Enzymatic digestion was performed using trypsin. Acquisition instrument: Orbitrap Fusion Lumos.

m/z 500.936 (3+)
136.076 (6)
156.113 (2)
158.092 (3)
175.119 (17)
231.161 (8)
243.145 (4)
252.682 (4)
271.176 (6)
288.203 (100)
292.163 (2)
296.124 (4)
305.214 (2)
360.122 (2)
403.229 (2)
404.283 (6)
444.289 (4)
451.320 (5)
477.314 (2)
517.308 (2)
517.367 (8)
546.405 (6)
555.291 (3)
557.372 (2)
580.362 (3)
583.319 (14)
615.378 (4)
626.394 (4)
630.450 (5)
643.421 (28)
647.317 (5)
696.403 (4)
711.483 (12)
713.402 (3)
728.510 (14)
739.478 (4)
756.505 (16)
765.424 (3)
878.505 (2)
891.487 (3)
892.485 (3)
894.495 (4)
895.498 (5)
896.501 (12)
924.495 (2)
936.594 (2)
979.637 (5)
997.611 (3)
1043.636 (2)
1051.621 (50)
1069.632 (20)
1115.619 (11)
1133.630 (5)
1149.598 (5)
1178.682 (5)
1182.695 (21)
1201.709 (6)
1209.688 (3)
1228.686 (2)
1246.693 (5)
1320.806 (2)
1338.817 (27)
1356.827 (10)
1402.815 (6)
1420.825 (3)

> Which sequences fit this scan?
[TMTpro]-RLS[Phospho]LPM[Oxidation]DIR (99%)

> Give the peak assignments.
158.092: y1-NH3
175.119: y1
231.161: b1++
271.176: y2-NH3
288.203: y2
305.214: cleaved tag
360.122: internal PM[Oxidation]D
403.229: y3
546.405: a2
557.372: b2-NH3
583.319: y5-CH4SO
643.421: b3-H3PO4
647.317: y5
696.403: y6-CH4SO
713.402: a3
756.505: b4-H3PO4
1115.619: b7-H3PO4
1149.598: b7-CH4SO

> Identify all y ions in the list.
y1, y2, y3 and y5.

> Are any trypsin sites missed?
Yes; the enzyme missed 1, after R1.

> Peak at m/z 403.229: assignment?
Assignment for m/z 403.229: y3, i.e. the last 3 residues (DIR), charge 1+.

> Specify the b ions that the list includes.
b1.